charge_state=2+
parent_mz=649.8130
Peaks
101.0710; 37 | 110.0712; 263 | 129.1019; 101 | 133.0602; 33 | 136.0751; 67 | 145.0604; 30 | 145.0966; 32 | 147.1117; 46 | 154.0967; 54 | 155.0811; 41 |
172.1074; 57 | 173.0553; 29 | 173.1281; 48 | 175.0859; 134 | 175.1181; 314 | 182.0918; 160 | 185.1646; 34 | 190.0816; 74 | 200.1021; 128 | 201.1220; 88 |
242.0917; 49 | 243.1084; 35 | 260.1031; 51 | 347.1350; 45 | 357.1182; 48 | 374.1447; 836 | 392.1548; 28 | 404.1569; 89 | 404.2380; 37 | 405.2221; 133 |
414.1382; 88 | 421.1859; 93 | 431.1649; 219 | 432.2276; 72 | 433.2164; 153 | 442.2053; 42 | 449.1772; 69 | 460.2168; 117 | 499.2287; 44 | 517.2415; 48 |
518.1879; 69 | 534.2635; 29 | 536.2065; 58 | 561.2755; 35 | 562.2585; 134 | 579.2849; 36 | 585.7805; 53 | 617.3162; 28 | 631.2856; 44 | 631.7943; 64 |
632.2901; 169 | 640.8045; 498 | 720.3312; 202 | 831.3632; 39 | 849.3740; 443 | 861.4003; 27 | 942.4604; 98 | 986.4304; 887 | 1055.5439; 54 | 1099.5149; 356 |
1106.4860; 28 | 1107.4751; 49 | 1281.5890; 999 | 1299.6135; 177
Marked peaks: y1 (175.1181); y3 (421.1859); y6 (720.3312); y7 (849.3740); y8 (986.4304); y9 (1099.5149); y10++ (585.7805); b2 (200.1021); b5 (579.2849); y3-NH3 (404.1569); y5-H2O (631.2856); y7-H2O (831.3632); b2-H2O (182.0918); b4-NH3 (433.2164); b5-H2O (561.2755); b5-NH3 (562.2585); b8-NH3 (861.4003); b10-H2O (1106.4860); b10-NH3 (1107.4751); a1 (101.0710); a2 (172.1074); parent-H2O++ (640.8045); Imm-H (110.0712)
Best match: QALHEAVEMDR (secure)
Modifications: none
Formula: C53H87N17O19S
Mass error: +2.3 ppm
Bonds covered: 7 of 10
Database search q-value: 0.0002
Species: Homo sapiens
Precursor neutral mass: 1297.611 Da
Order not fixed by the main ion series: A6-E8, M9-D10

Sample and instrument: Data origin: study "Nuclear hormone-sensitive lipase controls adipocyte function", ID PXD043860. This sample is of Homo sapiens origin. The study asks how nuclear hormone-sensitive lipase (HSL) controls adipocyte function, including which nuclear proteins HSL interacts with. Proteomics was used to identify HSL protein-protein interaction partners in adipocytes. The proteins had been digested by trypsin. These spectra were measured on Q Exactive. Note that fragments of known charge are reported as if singly charged.